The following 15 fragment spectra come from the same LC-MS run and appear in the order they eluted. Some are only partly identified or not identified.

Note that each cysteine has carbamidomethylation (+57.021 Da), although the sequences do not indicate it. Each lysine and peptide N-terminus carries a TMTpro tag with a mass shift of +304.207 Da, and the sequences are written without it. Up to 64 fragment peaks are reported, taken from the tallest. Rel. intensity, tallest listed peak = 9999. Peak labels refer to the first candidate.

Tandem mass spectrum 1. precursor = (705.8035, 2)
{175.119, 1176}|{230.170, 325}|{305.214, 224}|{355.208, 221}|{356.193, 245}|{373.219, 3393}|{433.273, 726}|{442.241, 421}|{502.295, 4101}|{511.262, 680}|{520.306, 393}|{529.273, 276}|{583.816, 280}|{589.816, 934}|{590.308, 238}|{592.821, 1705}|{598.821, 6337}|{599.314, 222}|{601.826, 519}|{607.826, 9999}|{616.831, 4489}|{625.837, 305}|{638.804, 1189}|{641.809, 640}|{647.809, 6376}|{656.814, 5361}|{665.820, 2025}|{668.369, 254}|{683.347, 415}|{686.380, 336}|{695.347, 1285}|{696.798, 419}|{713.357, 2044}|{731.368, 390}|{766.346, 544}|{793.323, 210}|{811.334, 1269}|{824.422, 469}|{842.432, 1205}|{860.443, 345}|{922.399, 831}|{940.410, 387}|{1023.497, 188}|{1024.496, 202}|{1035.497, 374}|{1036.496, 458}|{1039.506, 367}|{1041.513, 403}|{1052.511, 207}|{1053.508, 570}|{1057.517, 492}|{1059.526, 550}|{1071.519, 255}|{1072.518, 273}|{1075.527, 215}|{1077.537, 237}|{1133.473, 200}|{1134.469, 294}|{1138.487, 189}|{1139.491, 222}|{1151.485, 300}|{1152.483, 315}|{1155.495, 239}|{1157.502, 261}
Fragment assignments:
175.119  y1 +R
373.219  y3 +PT
811.334  y7
433.273  b1 +Q
355.208  y3-H2O
356.193  y3-NH3
442.241  y4-H3PO4
529.273  y5-H3PO4
713.357  y7-H3PO4
793.323  y7-H2O
502.295  b2-H3PO4
686.380  b4-H3PO4
766.346  b4-H2O
940.410  b6-H3PO4
656.814  precursor-H3PO4²⁺
696.798  precursor-H2O²⁺
305.214  cleaved tag
Hits:
1. QS[+79.9663]PSSS[+79.9663]PTR (95%)
Precursor mass error: +0.8 ppm | Cleavages seen: 4 of 8

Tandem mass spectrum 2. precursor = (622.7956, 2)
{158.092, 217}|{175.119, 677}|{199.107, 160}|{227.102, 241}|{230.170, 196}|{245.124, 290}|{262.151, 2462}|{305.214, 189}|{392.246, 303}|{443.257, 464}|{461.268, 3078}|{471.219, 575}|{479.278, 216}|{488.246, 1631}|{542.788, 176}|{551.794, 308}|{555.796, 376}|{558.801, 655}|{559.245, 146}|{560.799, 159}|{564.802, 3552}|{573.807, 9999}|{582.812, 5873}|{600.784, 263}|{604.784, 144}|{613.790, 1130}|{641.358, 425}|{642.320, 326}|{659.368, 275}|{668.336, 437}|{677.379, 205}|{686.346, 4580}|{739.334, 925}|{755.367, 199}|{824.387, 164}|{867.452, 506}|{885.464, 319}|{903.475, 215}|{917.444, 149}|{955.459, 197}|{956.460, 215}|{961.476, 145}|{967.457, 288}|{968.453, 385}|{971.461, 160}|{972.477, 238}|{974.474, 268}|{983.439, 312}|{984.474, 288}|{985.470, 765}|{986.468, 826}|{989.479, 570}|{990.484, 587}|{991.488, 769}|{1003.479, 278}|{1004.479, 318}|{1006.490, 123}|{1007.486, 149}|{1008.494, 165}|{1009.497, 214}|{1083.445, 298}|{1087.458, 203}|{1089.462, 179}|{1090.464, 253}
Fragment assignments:
175.119  y1 +R
262.151  y2 +S
488.246  y4 +PE
686.346  y6 +PT
392.246  b1 +S
559.245  b2 +S[+79.9663]
983.439  b6
158.092  y1-NH3
245.124  y2-NH3
471.219  y4-NH3
668.336  y6-H2O
755.367  y7-H3PO4
461.268  b2-H3PO4
659.368  b4-H3PO4
739.334  b4-H2O
885.464  b6-H3PO4
573.807  precursor-H3PO4²⁺
613.790  precursor-H2O²⁺
199.107  internal-PT
227.102  internal-PE
305.214  cleaved tag
Hits:
1. SS[+79.9663]PTPESR (99%)
Precursor mass error: -0.3 ppm | Cleavages seen: 5 of 7

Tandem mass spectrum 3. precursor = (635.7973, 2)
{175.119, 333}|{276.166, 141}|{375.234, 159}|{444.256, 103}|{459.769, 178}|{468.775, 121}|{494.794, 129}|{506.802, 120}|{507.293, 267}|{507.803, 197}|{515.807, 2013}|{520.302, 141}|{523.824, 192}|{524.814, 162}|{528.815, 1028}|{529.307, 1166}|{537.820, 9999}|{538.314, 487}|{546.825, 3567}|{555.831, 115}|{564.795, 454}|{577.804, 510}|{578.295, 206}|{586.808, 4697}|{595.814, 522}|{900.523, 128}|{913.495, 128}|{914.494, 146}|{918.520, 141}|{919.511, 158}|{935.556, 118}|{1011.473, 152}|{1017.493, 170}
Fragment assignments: nothing assigned
Hits: unidentified

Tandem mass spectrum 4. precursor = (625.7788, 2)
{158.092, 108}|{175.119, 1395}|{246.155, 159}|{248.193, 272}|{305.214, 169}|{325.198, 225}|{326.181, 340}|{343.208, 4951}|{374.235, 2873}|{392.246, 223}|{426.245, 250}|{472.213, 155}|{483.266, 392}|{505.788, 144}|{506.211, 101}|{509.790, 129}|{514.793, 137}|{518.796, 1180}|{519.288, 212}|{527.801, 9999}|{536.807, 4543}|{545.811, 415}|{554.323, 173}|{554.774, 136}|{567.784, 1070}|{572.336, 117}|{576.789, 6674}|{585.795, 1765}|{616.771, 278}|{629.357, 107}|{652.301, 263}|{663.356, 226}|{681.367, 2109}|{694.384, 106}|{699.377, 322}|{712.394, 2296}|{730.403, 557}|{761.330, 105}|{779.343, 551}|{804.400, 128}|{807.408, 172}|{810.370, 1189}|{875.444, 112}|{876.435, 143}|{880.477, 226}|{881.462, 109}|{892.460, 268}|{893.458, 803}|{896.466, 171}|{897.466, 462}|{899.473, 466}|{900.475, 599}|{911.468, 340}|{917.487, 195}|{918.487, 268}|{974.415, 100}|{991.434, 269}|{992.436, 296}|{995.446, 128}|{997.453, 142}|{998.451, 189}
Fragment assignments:
175.119  y1 +R
246.155  y2 +A
343.208  y3 +P
779.343  y7
472.213  b1 +S[+79.9663]
158.092  y1-NH3
325.198  y3-H2O
326.181  y3-NH3
426.245  y4-H3PO4
506.211  y4-H2O
483.266  y5-H3PO4
681.367  y7-H3PO4
761.330  y7-H2O
572.336  b3-H3PO4
652.301  b3-H2O
629.357  b4-H3PO4
810.370  b5-H3PO4
576.789  precursor-H3PO4²⁺
616.771  precursor-H2O²⁺
305.214  cleaved tag
Hits:
1. S[+79.9663]PTGT[+79.9663]PAR (99%)
Precursor mass error: +0.1 ppm | Cleavages seen: 4 of 7

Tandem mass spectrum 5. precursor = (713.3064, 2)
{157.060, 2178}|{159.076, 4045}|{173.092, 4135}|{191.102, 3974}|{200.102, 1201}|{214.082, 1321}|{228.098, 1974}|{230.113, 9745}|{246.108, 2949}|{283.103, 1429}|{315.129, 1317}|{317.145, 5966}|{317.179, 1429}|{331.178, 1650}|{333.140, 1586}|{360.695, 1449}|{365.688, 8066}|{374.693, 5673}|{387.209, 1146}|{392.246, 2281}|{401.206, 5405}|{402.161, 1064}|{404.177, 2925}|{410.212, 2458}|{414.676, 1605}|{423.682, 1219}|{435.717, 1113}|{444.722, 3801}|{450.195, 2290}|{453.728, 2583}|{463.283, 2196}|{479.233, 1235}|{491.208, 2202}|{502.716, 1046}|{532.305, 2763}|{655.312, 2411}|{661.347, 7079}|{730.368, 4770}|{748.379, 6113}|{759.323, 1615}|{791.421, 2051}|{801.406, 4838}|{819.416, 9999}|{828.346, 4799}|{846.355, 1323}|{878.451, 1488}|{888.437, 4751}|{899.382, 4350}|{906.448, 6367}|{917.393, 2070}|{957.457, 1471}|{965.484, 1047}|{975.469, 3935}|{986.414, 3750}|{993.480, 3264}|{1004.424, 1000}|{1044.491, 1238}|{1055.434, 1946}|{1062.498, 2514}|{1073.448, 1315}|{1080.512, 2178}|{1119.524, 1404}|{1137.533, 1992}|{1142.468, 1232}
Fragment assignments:
191.102  y2 +TA
392.246  b1 +S
463.283  b2 +A
759.323  b4 +S[+79.9663]E
846.355  b5 +S
917.393  b6 +A
1004.424  b7 +S
173.092  y2-H2O
230.113  y3-H2O
317.145  y4-H2O
404.177  y5-H2O
491.208  y6-H2O
532.305  b3-H3PO4
661.347  b4-H3PO4
748.379  b5-H3PO4
828.346  b5-H2O
819.416  b6-H3PO4
899.382  b6-H2O
906.448  b7-H3PO4
986.414  b7-H2O
993.480  b8-H3PO4
1073.448  b8-H2O
1080.512  b9-H3PO4
1137.533  b10-H3PO4
159.076  internal-SA
228.098  internal-SAS-H2O
246.108  internal-SAS
333.140  internal-SASS
Hits:
1. SAS[+79.9663]ESASSSGTA (99%)
Precursor mass error: -0.7 ppm | Cleavages seen: 7 of 11

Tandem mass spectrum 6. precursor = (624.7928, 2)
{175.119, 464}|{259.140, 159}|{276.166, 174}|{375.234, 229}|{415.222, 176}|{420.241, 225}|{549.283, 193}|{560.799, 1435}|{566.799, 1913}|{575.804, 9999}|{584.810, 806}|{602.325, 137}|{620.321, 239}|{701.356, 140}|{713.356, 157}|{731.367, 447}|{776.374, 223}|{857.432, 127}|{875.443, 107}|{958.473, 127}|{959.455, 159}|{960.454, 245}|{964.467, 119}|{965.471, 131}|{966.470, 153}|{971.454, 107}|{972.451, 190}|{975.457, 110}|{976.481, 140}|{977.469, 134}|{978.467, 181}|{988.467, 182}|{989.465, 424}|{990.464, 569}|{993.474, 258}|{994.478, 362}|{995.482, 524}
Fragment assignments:
175.119  y1 +R
276.166  y2 +T
375.234  y3 +V
420.241  b1 +D
549.283  b2 +E
620.321  b3 +A
259.140  y2-NH3
602.325  y6-H3PO4
731.367  y7-H3PO4
776.374  b5-H3PO4
875.443  b6-H3PO4
976.481  b7-H3PO4
575.804  precursor-H3PO4²⁺
Hits:
1. DEAS[+79.9663]SVTR (50%)
2. DEASS[+79.9663]VTR (45%)
The fragments leave the site open.

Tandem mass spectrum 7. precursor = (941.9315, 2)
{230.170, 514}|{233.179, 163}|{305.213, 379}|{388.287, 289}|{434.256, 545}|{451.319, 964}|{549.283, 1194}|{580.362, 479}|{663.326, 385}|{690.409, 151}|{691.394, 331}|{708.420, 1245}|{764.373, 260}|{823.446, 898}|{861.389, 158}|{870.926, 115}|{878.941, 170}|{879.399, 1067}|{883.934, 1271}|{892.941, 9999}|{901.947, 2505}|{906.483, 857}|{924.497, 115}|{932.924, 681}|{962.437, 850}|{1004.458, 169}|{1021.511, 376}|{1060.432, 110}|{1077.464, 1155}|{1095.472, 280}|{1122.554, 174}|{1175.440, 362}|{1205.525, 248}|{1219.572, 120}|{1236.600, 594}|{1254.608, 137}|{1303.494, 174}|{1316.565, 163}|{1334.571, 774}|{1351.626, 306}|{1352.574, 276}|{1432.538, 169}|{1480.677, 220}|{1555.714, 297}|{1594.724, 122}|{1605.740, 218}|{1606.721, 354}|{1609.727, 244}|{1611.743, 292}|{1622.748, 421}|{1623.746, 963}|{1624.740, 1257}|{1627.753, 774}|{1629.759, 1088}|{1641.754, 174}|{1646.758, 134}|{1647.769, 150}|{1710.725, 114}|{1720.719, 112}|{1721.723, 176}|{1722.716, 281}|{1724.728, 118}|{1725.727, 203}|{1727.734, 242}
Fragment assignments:
451.319  y1 +K
580.362  y2 +E
708.420  y3 +Q
823.446  y4 +D
1004.458  y5 +T[+79.9663]
1334.571  y8 +NTD
434.256  b1 +E
549.283  b2 +D
663.326  b3 +N
764.373  b4 +T
879.399  b5 +D
1175.440  b7 +T[+79.9663]D
1303.494  b8 +Q
1432.538  b9 +E
690.409  y3-H2O
691.394  y3-NH3
906.483  y5-H3PO4
1021.511  y6-H3PO4
1122.554  y7-H3PO4
1236.600  y8-H3PO4
1316.565  y8-H2O
1351.626  y9-H3PO4
861.389  b5-H2O
962.437  b6-H3PO4
1077.464  b7-H3PO4
1205.525  b8-H3PO4
892.941  precursor-H3PO4²⁺
932.924  precursor-H2O²⁺
305.213  cleaved tag
Hits:
1. EDNTDT[+79.9663]DQEK (99%)
Precursor mass error: -0.3 ppm | Cleavages seen: 9 of 9

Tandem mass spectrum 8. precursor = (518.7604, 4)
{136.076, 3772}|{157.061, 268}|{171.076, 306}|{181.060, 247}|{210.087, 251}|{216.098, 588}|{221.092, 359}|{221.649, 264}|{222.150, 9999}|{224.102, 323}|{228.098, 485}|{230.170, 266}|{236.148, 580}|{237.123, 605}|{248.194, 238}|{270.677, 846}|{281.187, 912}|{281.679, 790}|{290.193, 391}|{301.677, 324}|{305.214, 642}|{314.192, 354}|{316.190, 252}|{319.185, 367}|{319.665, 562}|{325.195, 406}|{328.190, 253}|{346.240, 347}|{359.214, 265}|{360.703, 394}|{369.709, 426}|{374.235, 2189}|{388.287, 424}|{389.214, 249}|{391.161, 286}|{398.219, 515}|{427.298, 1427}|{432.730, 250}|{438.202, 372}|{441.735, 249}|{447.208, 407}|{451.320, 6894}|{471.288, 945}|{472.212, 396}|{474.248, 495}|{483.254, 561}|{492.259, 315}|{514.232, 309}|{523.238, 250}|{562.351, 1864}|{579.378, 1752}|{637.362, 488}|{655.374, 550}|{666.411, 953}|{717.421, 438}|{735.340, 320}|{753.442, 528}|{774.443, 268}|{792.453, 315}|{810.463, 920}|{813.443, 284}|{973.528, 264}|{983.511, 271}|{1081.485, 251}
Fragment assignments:
451.320  y1 +K
579.378  y2 +Q
290.193  y2²⁺
666.411  y3 +S
753.442  y4 +S
810.463  y5 +G
973.528  y6 +Y
472.212  b1 +S[+79.9663]
562.351  y2-NH3
281.679  y2-NH3²⁺
325.195  y3-NH3²⁺
792.453  y5-H2O
471.288  b2-H3PO4
655.374  b4-H3PO4
735.340  b4-H2O
813.443  b6-H3PO4
1081.485  b8-H2O
216.098  internal-SQ
221.092  internal-YG
136.076  Imm-Y
305.214  cleaved tag
Hits:
1. S[+79.9663]PPSTGSTYGSSQK (99%)
Precursor mass error: +0.2 ppm | Cleavages seen: 7 of 13

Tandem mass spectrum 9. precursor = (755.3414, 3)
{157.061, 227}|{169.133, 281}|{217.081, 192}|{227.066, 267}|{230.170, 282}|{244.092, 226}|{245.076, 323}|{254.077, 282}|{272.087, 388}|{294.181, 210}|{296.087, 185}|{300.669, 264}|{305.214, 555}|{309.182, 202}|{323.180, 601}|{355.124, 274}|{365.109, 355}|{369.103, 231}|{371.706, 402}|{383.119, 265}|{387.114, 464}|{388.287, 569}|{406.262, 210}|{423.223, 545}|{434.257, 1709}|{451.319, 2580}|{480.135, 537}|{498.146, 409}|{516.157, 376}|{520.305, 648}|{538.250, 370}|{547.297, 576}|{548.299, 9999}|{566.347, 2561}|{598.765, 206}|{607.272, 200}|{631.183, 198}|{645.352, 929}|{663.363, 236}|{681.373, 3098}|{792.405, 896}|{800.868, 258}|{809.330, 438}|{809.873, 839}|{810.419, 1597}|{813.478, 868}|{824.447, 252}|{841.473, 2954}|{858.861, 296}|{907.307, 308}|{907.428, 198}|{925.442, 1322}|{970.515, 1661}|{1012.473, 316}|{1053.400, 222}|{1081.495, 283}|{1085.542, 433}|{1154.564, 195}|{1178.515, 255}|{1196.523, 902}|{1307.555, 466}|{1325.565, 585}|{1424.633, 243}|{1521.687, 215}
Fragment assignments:
451.319  y1 +K
566.347  y2 +D
681.373  y3 +D
810.419  y4 +E
925.442  y5 +D
1012.473  y6 +S
858.861  y12²⁺
434.257  b1 +E
548.299  b2 +N
645.352  b3 +P
841.473  b5 +PV
970.515  b6 +E
1085.542  b7 +D
663.363  y3-H2O
792.405  y4-H2O
907.428  y5-H2O
1081.495  y7-H3PO4
1196.523  y8-H3PO4
598.765  y8-H3PO4²⁺
1325.565  y9-H3PO4
1424.633  y10-H3PO4
1521.687  y11-H3PO4
809.873  y12-H3PO4²⁺
824.447  b5-NH3
1154.564  b8-H3PO4
406.262  a1
520.305  a2
813.478  a5
217.081  internal-ED-CO
227.066  internal-ED-H2O
245.076  internal-ED
294.181  internal-PPV
423.223  internal-PPVE
538.250  internal-PPVED
305.214  cleaved tag
Hits:
1. ENPPVEDS[+79.9663]SDEDDK (95%)
2. ENPPVEDSS[+79.9663]DEDDK (5%)
The fragments leave the site open.
Precursor mass error: -0.1 ppm | Cleavages seen: 12 of 13

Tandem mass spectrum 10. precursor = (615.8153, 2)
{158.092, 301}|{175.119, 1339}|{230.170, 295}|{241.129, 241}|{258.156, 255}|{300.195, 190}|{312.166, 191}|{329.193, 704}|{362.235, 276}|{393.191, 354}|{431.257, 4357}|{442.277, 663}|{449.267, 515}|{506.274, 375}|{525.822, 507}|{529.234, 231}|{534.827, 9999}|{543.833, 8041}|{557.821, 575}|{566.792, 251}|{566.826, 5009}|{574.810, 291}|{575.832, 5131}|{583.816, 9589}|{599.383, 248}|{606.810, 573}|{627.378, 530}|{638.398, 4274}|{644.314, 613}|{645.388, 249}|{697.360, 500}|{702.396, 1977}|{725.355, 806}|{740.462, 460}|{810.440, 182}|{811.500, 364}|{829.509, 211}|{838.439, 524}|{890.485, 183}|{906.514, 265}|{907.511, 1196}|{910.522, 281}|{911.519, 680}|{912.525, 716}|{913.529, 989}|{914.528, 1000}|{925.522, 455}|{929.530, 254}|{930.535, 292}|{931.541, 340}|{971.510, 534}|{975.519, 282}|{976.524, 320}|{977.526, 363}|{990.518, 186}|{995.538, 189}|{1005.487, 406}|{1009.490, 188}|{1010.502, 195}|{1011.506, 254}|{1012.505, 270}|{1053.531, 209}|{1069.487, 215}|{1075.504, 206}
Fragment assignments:
175.119  y1 +R
393.191  y3 +AM[+15.9949]
506.274  y4 +L
702.396  y6 +PV
362.235  b1 +G
529.234  b2 +S[+79.9663]
725.355  b4 +PV
838.439  b5 +L
158.092  y1-NH3
258.156  y2-CH4SO
329.193  y3-CH4SO
442.277  y4-CH4SO
638.398  y6-CH4SO
431.257  b2-H3PO4
627.378  b4-H3PO4
740.462  b5-H3PO4
811.500  b6-H3PO4
697.360  a4
810.440  a5
566.826  precursor-H3PO4²⁺
583.816  precursor-CH4SO²⁺
606.810  precursor-H2O²⁺
Hits:
1. GS[+79.9663]PVLAM[+15.9949]R (99%)
Precursor mass error: -0.3 ppm | Cleavages seen: 5 of 7

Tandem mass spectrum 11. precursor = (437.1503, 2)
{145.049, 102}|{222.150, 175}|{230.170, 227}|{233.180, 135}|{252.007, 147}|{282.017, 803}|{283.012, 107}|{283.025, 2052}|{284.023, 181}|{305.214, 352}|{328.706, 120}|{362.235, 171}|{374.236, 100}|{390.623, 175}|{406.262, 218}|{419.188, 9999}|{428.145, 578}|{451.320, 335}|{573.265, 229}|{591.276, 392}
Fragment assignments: nothing assigned
Hits: unassigned

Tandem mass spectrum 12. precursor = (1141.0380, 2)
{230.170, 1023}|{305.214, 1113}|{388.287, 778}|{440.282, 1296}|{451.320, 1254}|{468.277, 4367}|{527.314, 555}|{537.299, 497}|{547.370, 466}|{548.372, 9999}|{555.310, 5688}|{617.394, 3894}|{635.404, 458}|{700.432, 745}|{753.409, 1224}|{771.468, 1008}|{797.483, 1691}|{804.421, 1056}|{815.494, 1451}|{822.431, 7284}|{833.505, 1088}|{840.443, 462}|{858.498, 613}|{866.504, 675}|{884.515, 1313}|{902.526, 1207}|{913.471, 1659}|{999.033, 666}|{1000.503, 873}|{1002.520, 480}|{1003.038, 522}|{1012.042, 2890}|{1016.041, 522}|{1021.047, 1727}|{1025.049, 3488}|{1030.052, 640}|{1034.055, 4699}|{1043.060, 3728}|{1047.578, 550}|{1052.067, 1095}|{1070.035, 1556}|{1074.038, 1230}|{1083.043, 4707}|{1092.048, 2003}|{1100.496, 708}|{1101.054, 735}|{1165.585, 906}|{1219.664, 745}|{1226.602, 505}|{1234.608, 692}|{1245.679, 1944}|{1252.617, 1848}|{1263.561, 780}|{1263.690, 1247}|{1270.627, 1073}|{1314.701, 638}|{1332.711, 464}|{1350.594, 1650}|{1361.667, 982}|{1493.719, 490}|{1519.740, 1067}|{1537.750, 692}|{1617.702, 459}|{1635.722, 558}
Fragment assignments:
451.320  y1 +K
548.372  y2 +P
913.471  y5 +PTS[+79.9663]
1000.503  y6 +S
1361.667  y9 +PTY
468.277  b1 +Y
555.310  b2 +S
753.409  b4 +PT
617.394  y3-H3PO4
815.494  y5-H3PO4
902.526  y6-H3PO4
1263.690  y9-H3PO4
537.299  b2-H2O
822.431  b5-H3PO4
1100.496  b7-H2O
1263.561  b8-H2O
1270.627  b9-H3PO4
1350.594  b9-H2O
1635.722  b12-H3PO4
440.282  a1
527.314  a2
1092.048  precursor-H3PO4²⁺
305.214  cleaved tag
Hits:
1. YSPTS[+79.9663]PTYSPTS[+79.9663]PK (75%)
2. YSPTS[+79.9663]PTYSPT[+79.9663]SPK (20%)
The fragments leave the site open.

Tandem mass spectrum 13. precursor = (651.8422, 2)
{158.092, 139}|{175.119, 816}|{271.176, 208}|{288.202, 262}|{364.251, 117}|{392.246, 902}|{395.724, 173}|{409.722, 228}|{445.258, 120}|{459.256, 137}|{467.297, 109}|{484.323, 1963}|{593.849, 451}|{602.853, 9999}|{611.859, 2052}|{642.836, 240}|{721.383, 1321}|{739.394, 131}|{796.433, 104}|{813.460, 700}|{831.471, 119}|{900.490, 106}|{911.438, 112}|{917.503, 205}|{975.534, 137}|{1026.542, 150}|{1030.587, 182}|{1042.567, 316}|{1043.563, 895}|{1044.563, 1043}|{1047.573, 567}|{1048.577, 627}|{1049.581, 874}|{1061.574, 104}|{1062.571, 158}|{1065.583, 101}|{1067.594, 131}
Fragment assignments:
175.119  y1 +R
288.202  y2 +L
484.323  y4 +PV
911.438  y7 +PYS[+79.9663]
392.246  b1 +S
158.092  y1-NH3
271.176  y2-NH3
467.297  y4-NH3
813.460  y7-H3PO4
721.383  b4-H3PO4
917.503  b6-H3PO4
1030.587  b7-H3PO4
364.251  a1
602.853  precursor-H3PO4²⁺
642.836  precursor-H2O²⁺
Hits:
1. SPYS[+79.9663]PVLR (65%)

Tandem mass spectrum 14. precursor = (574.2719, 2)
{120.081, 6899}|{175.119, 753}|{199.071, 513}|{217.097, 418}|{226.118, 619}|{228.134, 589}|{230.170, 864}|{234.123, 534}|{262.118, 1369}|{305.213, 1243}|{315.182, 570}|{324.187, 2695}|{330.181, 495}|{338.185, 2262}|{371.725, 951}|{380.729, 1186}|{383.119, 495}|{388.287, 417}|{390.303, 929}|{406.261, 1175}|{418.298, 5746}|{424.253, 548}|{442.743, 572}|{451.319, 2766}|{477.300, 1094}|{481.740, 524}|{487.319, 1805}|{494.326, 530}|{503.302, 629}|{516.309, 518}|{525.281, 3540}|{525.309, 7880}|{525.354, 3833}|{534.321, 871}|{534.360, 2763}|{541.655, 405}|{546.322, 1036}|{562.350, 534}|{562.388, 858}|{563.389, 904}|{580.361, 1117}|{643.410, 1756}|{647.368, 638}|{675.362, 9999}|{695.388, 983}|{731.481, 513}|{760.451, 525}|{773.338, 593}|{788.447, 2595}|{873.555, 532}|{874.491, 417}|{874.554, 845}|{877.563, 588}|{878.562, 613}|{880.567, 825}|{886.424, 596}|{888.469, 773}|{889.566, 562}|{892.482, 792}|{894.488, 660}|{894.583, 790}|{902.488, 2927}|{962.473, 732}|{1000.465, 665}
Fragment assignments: nothing assigned
Hits: no confident match

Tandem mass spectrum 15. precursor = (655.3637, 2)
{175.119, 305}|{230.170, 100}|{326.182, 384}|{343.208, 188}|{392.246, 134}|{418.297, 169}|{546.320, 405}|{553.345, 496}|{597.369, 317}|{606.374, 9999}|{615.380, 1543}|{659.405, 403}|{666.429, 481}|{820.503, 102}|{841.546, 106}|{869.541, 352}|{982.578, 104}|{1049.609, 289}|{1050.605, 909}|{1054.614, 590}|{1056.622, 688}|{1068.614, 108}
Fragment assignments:
175.119  y1 +R
343.208  y3 +PA
553.345  y5 +PL
666.429  y6 +L
392.246  b1 +S
326.182  y3-NH3
820.503  y8-H3PO4
546.320  b3-H3PO4
659.405  b4-H3PO4
869.541  b6-H3PO4
606.374  precursor-H3PO4²⁺
Hits:
1. SAT[+79.9663]LPLPAR (95%)
Precursor mass error: +0.1 ppm | Cleavages seen: 5 of 8

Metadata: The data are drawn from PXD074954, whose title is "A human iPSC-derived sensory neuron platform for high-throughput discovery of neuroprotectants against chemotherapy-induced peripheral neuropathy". The sample originates from Homo sapiens. SDS lysis, reduction/alkylation, methanol/chloroform precipitation, Lys-C/trypsin digestion, Fe-NTA phosphopeptide enrichment, TMTpro 18plex labelling, high-pH reversed-phase fractionation into 24 fractions, LC-MS/MS on Orbitrap Ascend. Enzymatic digestion was performed using trypsin. The instrument in this experiment was Orbitrap Ascend; ions were fragmented by HCD.